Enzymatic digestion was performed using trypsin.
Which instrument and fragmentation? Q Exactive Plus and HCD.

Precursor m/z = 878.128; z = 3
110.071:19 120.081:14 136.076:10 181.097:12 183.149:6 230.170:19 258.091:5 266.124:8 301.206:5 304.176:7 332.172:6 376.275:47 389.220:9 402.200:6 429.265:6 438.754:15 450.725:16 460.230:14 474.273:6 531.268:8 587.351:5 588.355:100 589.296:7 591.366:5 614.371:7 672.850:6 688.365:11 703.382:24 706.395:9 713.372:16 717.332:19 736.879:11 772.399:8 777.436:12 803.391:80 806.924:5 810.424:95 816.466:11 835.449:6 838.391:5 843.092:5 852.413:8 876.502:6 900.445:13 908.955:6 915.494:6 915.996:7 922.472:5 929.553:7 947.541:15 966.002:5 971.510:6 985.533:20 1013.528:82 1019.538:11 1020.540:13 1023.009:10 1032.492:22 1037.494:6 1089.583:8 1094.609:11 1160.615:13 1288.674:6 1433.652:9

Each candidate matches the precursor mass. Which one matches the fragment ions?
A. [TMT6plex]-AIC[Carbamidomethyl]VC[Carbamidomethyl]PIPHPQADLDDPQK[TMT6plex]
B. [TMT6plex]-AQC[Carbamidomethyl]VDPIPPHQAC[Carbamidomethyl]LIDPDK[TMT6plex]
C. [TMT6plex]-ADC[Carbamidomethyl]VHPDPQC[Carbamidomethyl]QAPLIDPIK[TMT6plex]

Answer: B
Looking at matched b and y ions, we get 2 for A, 24 for B and 2 for C.

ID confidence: very high
Labelled peaks: {"immonium H": 110.071, "cleaved tag": 230.170, "internal HQ": 266.124, "b1+": 301.206, "internal PPH": 332.172, "y1+": 376.275, "b2+": 429.265, "internal PPHQ": 460.230, "y2-NH3+": 474.273, "internal PPHQA": 531.268, "y3+": 588.355, "b3+": 589.296, "b10++": 672.850, "b4+": 688.365, "y4+": 703.382, "y10++": 713.372, "b11++": 736.879, "b12++": 772.399, "b5+": 803.391, "y12++": 810.424, "y5+": 816.466, "b13++": 852.413, "b6+": 900.445, "b14++": 908.955, "y14++": 915.494, "y14++ iso1": 915.996, "y6+": 929.553, "a7+": 985.533, "b7+": 1013.528, "b16++": 1023.009, "y7+": 1089.583, "y8+": 1160.615, "y9+": 1288.674}